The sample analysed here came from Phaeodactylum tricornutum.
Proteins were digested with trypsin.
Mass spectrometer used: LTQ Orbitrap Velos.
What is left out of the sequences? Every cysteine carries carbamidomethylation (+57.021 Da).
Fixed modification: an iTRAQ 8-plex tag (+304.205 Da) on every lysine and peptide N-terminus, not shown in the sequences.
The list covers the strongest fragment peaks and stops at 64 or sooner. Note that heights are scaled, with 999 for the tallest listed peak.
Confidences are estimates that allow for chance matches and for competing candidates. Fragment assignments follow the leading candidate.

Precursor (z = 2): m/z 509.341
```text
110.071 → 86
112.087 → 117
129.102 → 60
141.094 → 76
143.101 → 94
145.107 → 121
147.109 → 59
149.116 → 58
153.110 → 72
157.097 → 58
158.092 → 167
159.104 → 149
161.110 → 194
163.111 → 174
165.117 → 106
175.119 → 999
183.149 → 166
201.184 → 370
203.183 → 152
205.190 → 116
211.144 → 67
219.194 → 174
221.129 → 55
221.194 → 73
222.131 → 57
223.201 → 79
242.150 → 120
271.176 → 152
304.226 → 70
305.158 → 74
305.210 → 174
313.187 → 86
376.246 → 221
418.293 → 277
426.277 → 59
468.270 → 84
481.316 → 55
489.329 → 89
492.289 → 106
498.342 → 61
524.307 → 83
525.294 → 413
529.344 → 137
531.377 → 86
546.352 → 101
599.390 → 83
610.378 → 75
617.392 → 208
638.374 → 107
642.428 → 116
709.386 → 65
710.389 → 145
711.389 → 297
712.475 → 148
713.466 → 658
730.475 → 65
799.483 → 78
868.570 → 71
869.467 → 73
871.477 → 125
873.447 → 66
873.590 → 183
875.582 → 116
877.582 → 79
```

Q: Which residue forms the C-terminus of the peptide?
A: R = arginine.

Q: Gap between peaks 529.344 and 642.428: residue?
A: The separation is 113.084, consistent with leucine or isoleucine (L/I) at residue mass 113.084.

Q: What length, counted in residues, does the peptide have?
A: Residue count: 7.

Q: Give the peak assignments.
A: y1 +R = 175.119 | y5 = 529.344 | y6 +I = 642.428 | b1 +A = 376.246 | b2 +I = 489.329 | b3 +G = 546.352 | b4 +A = 617.392 | b5 +I = 730.475 | y1-NH3 = 158.092 | y2-NH3 = 271.176 | b4-H2O = 599.390 | b5-H2O = 712.475 | internal IGA = 242.150 | Imm-R-NH3 = 112.087 | cleaved tag = 305.210

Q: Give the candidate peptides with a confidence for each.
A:
  AIGAILR (confidence 0.98)

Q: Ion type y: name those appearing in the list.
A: y1, y5 and y6.

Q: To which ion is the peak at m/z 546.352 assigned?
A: You are looking at b3 at m/z 546.352, which corresponds to the first 3 residues (AIG), charge 1+.